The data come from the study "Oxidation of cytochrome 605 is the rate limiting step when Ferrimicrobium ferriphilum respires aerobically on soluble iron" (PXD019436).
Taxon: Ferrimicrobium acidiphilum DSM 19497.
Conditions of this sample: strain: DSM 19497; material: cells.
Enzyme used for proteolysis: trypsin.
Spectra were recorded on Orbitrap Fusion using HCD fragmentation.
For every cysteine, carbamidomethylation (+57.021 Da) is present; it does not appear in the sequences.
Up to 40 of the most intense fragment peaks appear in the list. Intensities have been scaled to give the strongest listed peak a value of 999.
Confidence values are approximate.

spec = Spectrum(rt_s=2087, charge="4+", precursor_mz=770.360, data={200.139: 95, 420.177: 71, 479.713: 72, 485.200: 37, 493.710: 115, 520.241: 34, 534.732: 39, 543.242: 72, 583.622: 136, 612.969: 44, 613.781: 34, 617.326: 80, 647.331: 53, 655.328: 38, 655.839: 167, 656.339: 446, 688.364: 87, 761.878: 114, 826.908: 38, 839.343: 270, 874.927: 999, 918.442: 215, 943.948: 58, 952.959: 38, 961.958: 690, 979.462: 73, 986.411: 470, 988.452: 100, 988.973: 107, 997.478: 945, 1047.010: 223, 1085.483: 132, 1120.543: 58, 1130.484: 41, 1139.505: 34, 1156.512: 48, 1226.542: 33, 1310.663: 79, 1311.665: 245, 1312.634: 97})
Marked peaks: 617.326: y5 | 688.364: y6 | 761.878: y13++ | 874.927: y15++ | 583.622: y15+++ | 918.442: y16++ | 961.958: y17++ | 997.478: y18++ | 1047.010: y19++ | 1120.543: y20++ | 839.343: b7 | 420.177: b7++ | 986.411: b8 | 493.710: b8++ | 1085.483: b9 | 543.242: b9++ | 1156.512: b10 | 952.959: y17-H2O++ | 988.973: y18-NH3++ | 485.200: b8-NH3++ | 534.732: b9-NH3++ | 1130.484: b20-H2O++
Rank 1: AHSWNQDFVASSPEGERYESIAAEIER
Match confidence: fairly confident
PTMs: none | Formula: C133H196N38O47 | Calculated mass: 3077.4115 Da | Cleavages seen: 9 of 26 | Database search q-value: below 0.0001 | Observed mass: 3077.411 Da | Residues whose order the peaks leave open: A1-D7, P13-E14, G15-I21, A23-R27